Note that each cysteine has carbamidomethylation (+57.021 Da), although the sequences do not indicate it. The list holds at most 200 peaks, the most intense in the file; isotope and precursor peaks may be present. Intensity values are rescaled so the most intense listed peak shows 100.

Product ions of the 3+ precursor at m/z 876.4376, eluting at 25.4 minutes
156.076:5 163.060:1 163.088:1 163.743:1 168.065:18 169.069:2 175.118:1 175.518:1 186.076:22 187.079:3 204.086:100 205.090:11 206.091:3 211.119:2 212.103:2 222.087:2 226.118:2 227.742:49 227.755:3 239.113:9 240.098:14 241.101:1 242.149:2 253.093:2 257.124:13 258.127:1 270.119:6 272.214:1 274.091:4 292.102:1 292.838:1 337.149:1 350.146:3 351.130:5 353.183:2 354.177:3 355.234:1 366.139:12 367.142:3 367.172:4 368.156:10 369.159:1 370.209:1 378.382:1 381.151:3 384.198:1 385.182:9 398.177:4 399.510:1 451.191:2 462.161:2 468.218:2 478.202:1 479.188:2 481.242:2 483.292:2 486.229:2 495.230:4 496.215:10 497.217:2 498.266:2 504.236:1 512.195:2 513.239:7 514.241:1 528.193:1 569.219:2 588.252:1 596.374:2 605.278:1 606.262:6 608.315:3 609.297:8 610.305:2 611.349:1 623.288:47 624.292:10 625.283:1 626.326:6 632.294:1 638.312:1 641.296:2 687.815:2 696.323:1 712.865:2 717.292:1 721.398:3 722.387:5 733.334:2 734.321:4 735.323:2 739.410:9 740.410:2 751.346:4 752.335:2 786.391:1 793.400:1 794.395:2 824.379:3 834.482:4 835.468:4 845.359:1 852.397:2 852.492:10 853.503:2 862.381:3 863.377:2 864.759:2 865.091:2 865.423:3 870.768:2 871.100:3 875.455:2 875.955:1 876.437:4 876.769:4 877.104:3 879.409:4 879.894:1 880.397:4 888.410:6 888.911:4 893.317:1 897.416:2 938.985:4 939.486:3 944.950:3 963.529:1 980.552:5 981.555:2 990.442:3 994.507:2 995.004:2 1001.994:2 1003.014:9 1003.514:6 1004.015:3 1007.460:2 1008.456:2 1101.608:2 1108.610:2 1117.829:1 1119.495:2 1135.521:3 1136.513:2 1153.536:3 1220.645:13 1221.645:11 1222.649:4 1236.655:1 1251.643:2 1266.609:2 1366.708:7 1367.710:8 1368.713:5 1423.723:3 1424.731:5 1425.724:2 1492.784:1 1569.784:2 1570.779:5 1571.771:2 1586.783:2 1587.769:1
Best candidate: QQQQLLIQQQQQQQQQPQQNH
Posterior probability: 99%
Modifications: none
Chemical formula: C108H175N39O38
Theoretical neutral mass: 2626.2960 Da
Precursor error: -1.9 ppm
Explained intensity: 43%
Bonds covered: 18 of 20
Measured neutral mass: 2626.291 Da
Peptide ends: one end was not made by the enzyme
Residues whose order the peaks leave open: P17-Q18
Ions assigned: 156.076 y1, 270.119 y2, 398.177 y3, 623.288 y5, 751.346 y6, 879.409 y7, 1007.460 y8, 504.236 y8^2+, 1135.521 y9, 632.294 y10^2+, 696.323 y11^2+, 824.379 y13^2+, 888.410 y14^2+, 944.950 y15^2+, 257.124 b2, 385.182 b3, 513.239 b4, 626.326 b5, 739.410 b6, 852.492 b7, 980.552 b8, 1108.610 b9, 1492.784 b12, 253.093 y2-NH3, 381.151 y3-NH3, 606.262 y5-NH3, 734.321 y6-NH3, 862.381 y7-NH3, 990.442 y8-NH3, 687.815 y11-NH3^2+, 879.894 y14-NH3^2+, 239.113 b2-H2O, 240.098 b2-NH3, 367.172 b3-H2O, 368.156 b3-NH3, 495.230 b4-H2O, 496.215 b4-NH3, 608.315 b5-H2O, 609.297 b5-NH3, 721.398 b6-H2O, 722.387 b6-NH3, 834.482 b7-H2O, 835.468 b7-NH3, 963.529 b8-NH3, 870.768 precursor-NH3^3+, 876.437 precursor^3+, 226.118 QP internal, 242.149 QL internal, 354.177 QQP internal, 355.234 QLL internal, 370.209 QQL internal, 468.218 PQQN internal, 483.292 QQLL internal, 498.266 QQQL internal, 241.101 b2-NH3 isotope, 258.127 b2 isotope, 369.159 b3-NH3 isotope, 497.217 b4-NH3 isotope, 514.241 b4 isotope, 610.305 b5-NH3 isotope, 624.292 y5 isotope, 735.323 y6-NH3 isotope, 740.410 b6 isotope, 853.503 b7 isotope, 863.377 y7-NH3 isotope, 871.100 precursor-NH3^3+ isotope, 876.769 precursor^3+ isotope, 877.104 precursor^3+ 2nd isotope, 888.911 y14^2+ isotope, 981.555 b8 isotope, 1008.456 y8 isotope

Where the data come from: Proteolytic enzyme: trypsin. Fragment ions were generated by HCD.